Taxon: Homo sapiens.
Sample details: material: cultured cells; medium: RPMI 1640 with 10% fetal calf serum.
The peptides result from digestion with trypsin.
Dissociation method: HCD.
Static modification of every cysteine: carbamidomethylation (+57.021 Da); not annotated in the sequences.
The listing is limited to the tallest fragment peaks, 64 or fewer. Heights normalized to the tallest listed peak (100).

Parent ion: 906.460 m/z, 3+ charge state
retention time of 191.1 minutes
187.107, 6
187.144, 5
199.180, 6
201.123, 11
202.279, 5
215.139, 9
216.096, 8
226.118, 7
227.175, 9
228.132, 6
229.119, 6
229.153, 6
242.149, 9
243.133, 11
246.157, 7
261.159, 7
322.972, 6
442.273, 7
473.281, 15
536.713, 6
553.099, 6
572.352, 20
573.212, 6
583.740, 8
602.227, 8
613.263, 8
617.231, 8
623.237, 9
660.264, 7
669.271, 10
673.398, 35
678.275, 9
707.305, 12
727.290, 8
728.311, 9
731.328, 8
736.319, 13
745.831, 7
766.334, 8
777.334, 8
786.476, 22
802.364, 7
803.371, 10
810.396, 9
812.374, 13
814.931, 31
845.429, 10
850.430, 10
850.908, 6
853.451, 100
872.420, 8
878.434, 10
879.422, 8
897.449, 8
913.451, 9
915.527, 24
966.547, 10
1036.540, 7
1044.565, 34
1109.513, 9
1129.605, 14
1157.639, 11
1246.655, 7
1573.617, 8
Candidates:
1. GDESQFLLQAPGSTELEELTVQVAR (prob. 90%)
Modified residues: none; Formula: C117H189N31O43; From protein: Cilia- and flagella-associated protein 298 (CFAP298, P57076); Organism: Homo sapiens
Marked peaks: 246.16 = y2, 473.28 = y4, 572.35 = y5, 673.40 = y6, 786.48 = y7, 915.53 = y8, 1044.57 = y9, 1157.64 = y10, 814.93 = y15 2+, 850.43 = y16 2+, 777.33 = b7, 872.42 = b8-H2O, 226.12 = int(APG)